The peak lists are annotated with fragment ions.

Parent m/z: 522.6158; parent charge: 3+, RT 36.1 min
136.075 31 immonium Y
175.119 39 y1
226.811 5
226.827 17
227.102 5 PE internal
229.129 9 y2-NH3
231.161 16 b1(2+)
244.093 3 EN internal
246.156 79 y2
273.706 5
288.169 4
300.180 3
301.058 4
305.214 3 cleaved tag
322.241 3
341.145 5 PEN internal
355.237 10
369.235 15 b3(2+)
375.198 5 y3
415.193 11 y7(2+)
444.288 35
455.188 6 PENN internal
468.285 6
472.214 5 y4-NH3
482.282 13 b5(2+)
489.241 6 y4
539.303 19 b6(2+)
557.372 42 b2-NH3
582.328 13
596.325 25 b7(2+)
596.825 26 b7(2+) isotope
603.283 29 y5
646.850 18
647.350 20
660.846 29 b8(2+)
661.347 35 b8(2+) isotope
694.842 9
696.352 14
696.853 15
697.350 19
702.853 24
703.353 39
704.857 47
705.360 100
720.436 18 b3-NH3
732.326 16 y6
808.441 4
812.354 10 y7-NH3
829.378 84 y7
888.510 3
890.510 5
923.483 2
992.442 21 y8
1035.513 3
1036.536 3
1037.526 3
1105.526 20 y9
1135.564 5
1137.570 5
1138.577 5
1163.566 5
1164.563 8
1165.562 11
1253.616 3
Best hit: (+304.21)-RLYPENNEAR, probability 99%
Error: -1.7 ppm
Intensity explained: 57%
Backbone bonds with an ion: 9 of 9
Residues the ladder does not order: none

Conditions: Digestion was done with trypsin. MS used: Orbitrap Fusion Lumos.